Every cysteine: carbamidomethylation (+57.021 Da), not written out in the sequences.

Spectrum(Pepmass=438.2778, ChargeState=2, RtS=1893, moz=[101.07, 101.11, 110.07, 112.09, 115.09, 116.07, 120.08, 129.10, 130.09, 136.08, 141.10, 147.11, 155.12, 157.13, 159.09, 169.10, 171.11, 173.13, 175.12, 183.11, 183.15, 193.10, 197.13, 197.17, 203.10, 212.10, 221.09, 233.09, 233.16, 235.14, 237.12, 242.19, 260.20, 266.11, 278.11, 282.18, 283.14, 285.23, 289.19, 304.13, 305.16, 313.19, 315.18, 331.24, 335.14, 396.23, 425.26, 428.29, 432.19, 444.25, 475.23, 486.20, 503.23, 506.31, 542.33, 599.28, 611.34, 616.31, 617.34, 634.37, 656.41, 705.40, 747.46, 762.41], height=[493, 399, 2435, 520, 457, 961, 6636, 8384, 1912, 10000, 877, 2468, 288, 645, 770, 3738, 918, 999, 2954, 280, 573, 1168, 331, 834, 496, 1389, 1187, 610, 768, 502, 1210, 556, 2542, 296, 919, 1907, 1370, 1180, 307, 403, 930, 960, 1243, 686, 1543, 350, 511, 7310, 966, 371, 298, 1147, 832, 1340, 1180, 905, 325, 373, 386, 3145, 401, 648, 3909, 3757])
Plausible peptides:
- KLQALFR, probability 98%
Modifications: none | Molecular formula: C41H70N12O9 | Mass error: +2.5 ppm | Residues whose order the peaks leave open: A4-F6
Peak identities: y1 +R (175.12); y4 +ALF (506.31); y5 +Q (634.37); y6 +L (747.46); b2 +KL (242.19); y2-NH3 (305.16); y5-NH3 (617.34); a1 (101.11); int LQA (313.19); Imm-Q (101.07); Imm-R-NH3 (112.09); Imm-F (120.08)

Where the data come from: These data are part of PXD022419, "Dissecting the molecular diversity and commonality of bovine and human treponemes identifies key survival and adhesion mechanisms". The peptides result from digestion with trypsin. Instrument | Q Exactive.